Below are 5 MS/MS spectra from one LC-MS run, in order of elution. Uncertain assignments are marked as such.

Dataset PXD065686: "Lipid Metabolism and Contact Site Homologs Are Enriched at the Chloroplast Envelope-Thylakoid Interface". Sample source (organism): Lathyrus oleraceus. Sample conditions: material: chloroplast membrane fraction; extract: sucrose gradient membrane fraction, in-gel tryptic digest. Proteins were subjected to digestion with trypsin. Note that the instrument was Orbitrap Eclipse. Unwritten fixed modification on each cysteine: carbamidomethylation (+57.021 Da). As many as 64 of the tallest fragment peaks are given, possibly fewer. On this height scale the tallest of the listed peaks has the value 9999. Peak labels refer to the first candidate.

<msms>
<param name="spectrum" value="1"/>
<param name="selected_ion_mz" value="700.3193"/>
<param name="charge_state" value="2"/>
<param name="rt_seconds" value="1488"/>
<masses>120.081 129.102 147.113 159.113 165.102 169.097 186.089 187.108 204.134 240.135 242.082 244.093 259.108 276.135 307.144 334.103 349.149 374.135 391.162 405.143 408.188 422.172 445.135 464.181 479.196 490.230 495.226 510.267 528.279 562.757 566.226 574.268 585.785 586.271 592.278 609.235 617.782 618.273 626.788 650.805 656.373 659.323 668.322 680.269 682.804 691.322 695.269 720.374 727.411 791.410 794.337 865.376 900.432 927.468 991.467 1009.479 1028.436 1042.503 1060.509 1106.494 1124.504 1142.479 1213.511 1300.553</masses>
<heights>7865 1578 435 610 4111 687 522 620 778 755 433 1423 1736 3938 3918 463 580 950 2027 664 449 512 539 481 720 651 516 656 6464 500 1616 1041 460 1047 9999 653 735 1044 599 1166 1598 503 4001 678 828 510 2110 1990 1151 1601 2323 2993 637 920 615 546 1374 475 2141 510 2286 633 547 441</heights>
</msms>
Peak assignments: 120.081 (immonium F) | 129.102 (y1-H2O) | 147.113 (y1) | 187.108 (y2-NH3) | 204.134 (y2) | 244.093 (QD internal) | 259.108 (b2-NH3) | 276.135 (b2) | 334.103 (DW[+31.9898] internal) | 374.135 (b3-NH3) | 391.162 (b3) | 405.143 (DW[+31.9898]A internal) | 495.226 (y5) | 528.279 (y6-CH4SO) | 562.757 (y10²⁺) | 574.268 (y6-H2O) | 592.278 (y6) | 609.235 (b4) | 617.782 (y11-H2O²⁺) | 626.788 (y11²⁺) | 656.373 (y7-CH4SO) | 668.322 (prec-CH4SO²⁺) | 680.269 (b5) | 691.322 (prec-H2O²⁺) | 720.374 (y7) | 727.411 (y8-CH4SO) | 791.410 (y8) | 991.467 (y9-H2O) | 1009.479 (y9) | 1060.509 (y10-CH4SO) | 1106.494 (y10-H2O) | 1124.504 (y10)
Leading candidate: FQDW[+31.9898]AKPGSM[+15.9949]GK
Posterior probability: 90%

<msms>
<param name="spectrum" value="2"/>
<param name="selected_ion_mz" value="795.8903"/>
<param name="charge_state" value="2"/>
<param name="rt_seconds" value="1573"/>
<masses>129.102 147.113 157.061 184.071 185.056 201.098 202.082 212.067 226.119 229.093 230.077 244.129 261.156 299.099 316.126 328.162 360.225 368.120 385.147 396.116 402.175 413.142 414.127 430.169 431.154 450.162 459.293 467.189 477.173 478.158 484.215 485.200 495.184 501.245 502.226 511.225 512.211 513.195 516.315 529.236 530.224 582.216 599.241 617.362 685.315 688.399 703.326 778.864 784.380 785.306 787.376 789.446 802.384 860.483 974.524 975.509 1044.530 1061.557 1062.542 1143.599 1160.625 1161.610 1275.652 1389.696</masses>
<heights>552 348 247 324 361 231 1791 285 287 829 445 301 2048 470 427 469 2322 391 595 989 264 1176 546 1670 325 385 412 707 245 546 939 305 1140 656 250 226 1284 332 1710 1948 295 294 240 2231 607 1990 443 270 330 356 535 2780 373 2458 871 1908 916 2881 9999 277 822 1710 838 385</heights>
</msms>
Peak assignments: 129.102 (y1-H2O) | 147.113 (y1) | 184.071 (b2-H2O) | 185.056 (b2-NH3) | 201.098 (NN-CO internal) | 202.082 (b2) | 229.093 (NN internal) | 244.129 (y2-NH3) | 261.156 (y2) | 299.099 (b3-NH3) | 316.126 (b3) | 328.162 (NNV internal) | 360.225 (y3) | 402.175 (a4) | 413.142 (b4-NH3) | 430.169 (b4) | 459.293 (y4) | 501.245 (a5) | 511.225 (b5-H2O) | 512.211 (b5-NH3) | 516.315 (y5) | 529.236 (b5) | 599.241 (b6-NH3) | 617.362 (y6) | 688.399 (y7) | 785.306 (b8-NH3) | 787.376 (prec-NH3²⁺) | 789.446 (y8) | 860.483 (y9) | 975.509 (y10) | 1044.530 (y11-H2O) | 1062.542 (y11) | 1143.599 (y12-H2O) | 1161.610 (y12) | 1275.652 (y13) | 1389.696 (y14)
Leading candidate: SNNNVSN[+0.9840]ATATGVVNK
Posterior probability: 55%
Close rivals: SNNN[+0.9840]VSNATATGVVNK (35%)
Too few site-determining ions to place the modification firmly.

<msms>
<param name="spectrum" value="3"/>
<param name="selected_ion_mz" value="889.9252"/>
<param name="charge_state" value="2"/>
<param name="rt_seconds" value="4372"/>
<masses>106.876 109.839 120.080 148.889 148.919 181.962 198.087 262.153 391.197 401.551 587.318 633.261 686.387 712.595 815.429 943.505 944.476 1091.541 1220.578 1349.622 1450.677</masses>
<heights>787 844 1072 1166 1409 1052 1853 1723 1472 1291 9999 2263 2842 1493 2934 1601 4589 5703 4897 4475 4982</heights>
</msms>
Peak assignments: 120.080 (immonium F) | 198.087 (b3-H2O) | 262.153 (y2) | 391.197 (y3) | 587.318 (y5) | 686.387 (y6) | 815.429 (y7) | 944.476 (y8) | 1091.541 (y9) | 1220.578 (y10) | 1349.622 (y11) | 1450.677 (y12)
Leading candidate: GTGITEEFEEVPVQ[+0.9840]SR
Posterior probability: 98%

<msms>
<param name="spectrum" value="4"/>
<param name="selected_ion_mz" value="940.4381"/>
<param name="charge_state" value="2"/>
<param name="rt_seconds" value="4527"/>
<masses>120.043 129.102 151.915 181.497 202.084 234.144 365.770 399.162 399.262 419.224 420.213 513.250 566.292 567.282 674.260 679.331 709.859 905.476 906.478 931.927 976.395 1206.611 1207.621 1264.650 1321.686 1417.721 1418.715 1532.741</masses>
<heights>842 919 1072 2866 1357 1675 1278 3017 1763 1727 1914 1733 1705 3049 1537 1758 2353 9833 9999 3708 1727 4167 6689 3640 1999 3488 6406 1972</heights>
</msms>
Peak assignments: 129.102 (y1-H2O) | 202.084 (b3) | 234.144 (y2) | 399.162 (b6-CH4SO) | 420.213 (y4) | 513.250 (PGGPGF internal) | 567.282 (y5) | 674.260 (b9) | 905.476 (y8) | 906.478 (y8 M+1) | 931.927 (prec-NH3²⁺) | 1206.611 (y11) | 1417.721 (y14)
Leading candidate: SGGM[+15.9949]GGPGGPGFPLQFGQ[+0.9840]SK
Posterior probability: 70%
Close rivals: SGGM[+15.9949]GGPGGPGFPLQ[+0.9840]FGQSK (15%)
Too few site-determining ions to place the modification firmly.

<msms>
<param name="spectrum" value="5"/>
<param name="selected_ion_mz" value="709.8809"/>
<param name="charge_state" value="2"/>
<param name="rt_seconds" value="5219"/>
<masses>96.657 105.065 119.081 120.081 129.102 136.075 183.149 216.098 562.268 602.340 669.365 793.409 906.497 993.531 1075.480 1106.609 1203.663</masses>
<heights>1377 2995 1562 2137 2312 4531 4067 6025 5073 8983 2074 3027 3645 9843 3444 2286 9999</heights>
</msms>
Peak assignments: 120.081 (immonium F) | 129.102 (y1-H2O) | 216.098 (b2) | 602.340 (y10²⁺) | 793.409 (y6) | 906.497 (y7) | 993.531 (y8) | 1106.609 (y9) | 1203.663 (y10)
Leading candidate: SQPLSIQ[+0.9840]EFLQK
Posterior probability: 50%
Close rivals: SQPLSIQEFLQ[+0.9840]K (40%)
Too few site-determining ions to place the modification firmly.